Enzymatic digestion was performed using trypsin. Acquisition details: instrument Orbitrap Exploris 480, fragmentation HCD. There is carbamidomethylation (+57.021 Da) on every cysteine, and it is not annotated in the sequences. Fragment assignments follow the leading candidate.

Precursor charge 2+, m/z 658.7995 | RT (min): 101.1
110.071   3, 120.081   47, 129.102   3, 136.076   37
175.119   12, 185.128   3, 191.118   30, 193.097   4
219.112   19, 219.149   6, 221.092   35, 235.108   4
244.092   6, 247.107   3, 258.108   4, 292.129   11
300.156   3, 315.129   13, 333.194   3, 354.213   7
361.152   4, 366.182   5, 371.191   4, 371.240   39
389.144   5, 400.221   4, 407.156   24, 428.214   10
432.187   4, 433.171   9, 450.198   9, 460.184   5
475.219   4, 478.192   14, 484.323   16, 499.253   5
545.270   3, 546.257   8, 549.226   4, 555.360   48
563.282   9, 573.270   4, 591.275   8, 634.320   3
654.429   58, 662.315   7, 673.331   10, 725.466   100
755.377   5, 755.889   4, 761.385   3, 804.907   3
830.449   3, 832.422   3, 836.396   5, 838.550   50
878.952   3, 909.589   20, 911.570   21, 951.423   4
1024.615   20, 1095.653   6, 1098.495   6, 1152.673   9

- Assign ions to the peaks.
  333.194 y2 +WK, 673.331 y5 +PQD, 836.396 y6 +Y, 951.423 y7 +D, 1098.495 y8 +F, 219.112 b2 +AF, 366.182 b3 +F, 129.102 y1-H2O, 191.118 a2, 120.081 F immonium, 136.076 Y immonium

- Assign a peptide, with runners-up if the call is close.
  AFFDYPQDWK (prob. 99%)
Likely also present: YGADALAVAIPVR, charge 2, m/z 658.37; its peaks: 175.119 y1, 221.092 b2, 292.129 b3, 371.240 y3, 407.156 b4, 478.192 b5, 484.323 y4, 555.360 y5, 591.275 b6, 654.429 y6, 662.315 b7, 725.466 y7, 761.385 b8, 832.422 b9, 838.550 y8, 909.589 y9, 1024.615 y10, 1095.653 y11, 1152.673 y12